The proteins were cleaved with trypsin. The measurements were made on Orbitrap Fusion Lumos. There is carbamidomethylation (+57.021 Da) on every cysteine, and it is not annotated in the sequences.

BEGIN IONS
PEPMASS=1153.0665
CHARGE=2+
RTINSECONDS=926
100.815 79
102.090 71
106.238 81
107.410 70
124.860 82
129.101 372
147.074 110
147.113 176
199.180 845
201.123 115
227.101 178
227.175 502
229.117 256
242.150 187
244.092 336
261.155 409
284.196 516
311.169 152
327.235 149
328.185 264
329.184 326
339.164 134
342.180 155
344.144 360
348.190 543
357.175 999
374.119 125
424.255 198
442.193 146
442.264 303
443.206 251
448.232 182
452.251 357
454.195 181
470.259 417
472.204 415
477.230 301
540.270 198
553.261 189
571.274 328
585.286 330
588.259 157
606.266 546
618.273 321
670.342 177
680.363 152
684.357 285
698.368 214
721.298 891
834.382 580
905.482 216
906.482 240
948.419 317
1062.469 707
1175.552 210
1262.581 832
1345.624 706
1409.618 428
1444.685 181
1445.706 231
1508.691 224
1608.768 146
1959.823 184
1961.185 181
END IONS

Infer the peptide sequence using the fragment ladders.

Precursor record: m/z 1153.0665 | charge 2+ | neutral mass 2304.118 Da.

With water plus a proton (19.018) as the starting point, the y ladder from the C-terminus reads:
y1 147.113: +128.095 = K
y2 261.155: +114.042 = N
y3 348.190: +87.035 = S
y4 477.230: +129.040 = E
y5 606.266: +129.036 = E
y6 721.298: +115.032 = D
y7 834.382: +113.084 = L/I
y8 948.419: +114.037 = N
y9 1062.469: +114.050 = N
y10 1175.552: +113.083 = L/I
y11 1262.581: +87.029 = S
y12 1409.618: +147.037 = M(+15.99)
y13 1508.691: +99.073 = V
Gap from the last y ion to MH+: 796.43 = an unread stretch

b series, N-terminal residue first, counted from a proton (1.007):
b2 227.175: +226.168 = perhaps L/I + L/I
b3 284.196: +57.021 = G
b? 470.259: +186.063 = possibly W, or A + D, or E + G (order not shown)
b? 698.368: +228.109 = possibly D + L/I, or E + V, or M + P (order not shown)

b 698.368 plus y 1508.691 differs from the neutral mass plus two protons by 99.07 = V

That gives (226.168 Da)G(186.063 Da)(228.109 Da)VVM(ox)SLNNLDEESNK; these steps do not settle the rest. Any L could be I.

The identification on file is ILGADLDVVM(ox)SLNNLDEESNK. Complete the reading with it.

- IL: calculated 226.168, observed 226.168
- AD: calculated 186.064, observed 186.063
- LD: calculated 228.111, observed 228.109
Total: 2304.116 Da calculated, 2304.118 Da from the precursor.

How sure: 0.99
Peak identities: y(1) = 147.113 | y(2) = 261.155 | y(3) = 348.190 | y(4) = 477.230 | y(5) = 606.266 | y(6) = 721.298 | y(7) = 834.382 | y(8) = 948.419 | y(9) = 1062.469 | y(10) = 1175.552 | y(11) = 1262.581 | y(12) = 1409.618 | y(13) = 1508.691 | b(2) = 227.175 | b(3) = 284.196 | b(5) = 470.259 | b(7) = 698.368 | y(1)-H2O = 129.101 | y(5)-H2O = 588.259 | y(12)-CH4SO = 1345.624 | y(13)-CH4SO = 1444.685 | b(5)-H2O = 452.251 | b(7)-H2O = 680.363 | a(2) = 199.180 | a(5) = 442.264 | int(SL) = 201.123 | int(DL) = 229.117 | int(LGA) = 242.150 | int(GAD) = 244.092 | int(LDV) = 328.185 | int(DLD) = 344.144 | int(LGAD) = 357.175 | int(DEE) = 374.119 | int(NLDE) = 472.204